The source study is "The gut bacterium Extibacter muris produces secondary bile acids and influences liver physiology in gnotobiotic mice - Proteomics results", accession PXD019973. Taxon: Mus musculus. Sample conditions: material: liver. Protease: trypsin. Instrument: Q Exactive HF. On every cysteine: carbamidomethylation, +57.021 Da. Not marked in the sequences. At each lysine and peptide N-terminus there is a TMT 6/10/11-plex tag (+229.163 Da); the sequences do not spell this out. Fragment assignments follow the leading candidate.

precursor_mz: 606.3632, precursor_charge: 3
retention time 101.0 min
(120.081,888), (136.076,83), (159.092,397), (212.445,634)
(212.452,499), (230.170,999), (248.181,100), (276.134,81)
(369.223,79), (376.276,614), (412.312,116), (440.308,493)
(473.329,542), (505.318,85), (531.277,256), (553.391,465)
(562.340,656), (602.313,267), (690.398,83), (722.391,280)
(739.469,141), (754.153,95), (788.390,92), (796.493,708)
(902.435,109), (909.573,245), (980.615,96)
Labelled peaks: y1 +K at 376.28, y2 +E at 505.32, y3 +G at 562.34, y4 +Q at 690.40, b2 +PI at 440.31, b3 +I at 553.39, b4 +W at 739.47, b5 +G at 796.49, b6 +L at 909.57, b7 +A at 980.62, a2 at 412.31, int. FQ at 276.13, imm F at 120.08, imm W at 159.09, tag ion at 230.17
Putative peptide: PIIWGLAFQGEK - near certain
Molecular formula: C82[13C]8H139N17[15N]2O20 | Calculated monoisotopic mass: 1816.0653 Da | Error: +1.4 ppm | Bond coverage: 10 of 11 | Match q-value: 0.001 | Protein: 2-Hydroxyacid oxidase 1 (Hao1, Q9WU19) | Location: 316-327 | Order not shown by the fragments: P1-I2